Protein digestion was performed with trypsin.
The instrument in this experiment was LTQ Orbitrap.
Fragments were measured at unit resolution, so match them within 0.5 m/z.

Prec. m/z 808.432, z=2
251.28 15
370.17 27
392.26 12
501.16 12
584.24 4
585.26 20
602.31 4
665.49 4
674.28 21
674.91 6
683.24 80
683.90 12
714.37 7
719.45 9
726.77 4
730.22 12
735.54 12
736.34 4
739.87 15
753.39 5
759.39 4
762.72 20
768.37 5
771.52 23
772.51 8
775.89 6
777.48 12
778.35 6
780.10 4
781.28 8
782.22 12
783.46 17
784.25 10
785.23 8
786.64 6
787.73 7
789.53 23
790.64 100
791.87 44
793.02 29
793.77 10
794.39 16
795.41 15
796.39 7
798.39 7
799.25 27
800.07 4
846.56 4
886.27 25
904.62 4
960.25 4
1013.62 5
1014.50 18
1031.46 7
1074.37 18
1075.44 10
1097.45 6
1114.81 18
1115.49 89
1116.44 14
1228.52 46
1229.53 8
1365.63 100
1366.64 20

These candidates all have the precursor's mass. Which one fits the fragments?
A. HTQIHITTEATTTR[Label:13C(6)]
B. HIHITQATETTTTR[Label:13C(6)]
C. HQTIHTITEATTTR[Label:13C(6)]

B fits best. Matched b and y ions by option: 5 for A, 14 for B and 3 for C.

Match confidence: 99%
Peak assignments: 370.17 [b3-H2O], 501.16 [b4], 584.24 [b5-H2O], 585.26 [y5], 602.31 [b5], 674.28 [y12-H2O²⁺], 683.24 [y12²⁺], 714.37 [y6], 730.22 [b6], 739.87 [y13²⁺], 783.46 [b7-H2O], 798.39 [y7-NH3], 799.25 [precursor-H2O²⁺], 886.27 [y8], 1014.50 [y9], 1031.46 [b9], 1097.45 [y10-H2O], 1115.49 [y10], 1116.44 [y10+i], 1228.52 [y11], 1229.53 [y11+i], 1365.63 [y12], 1366.64 [y12+i]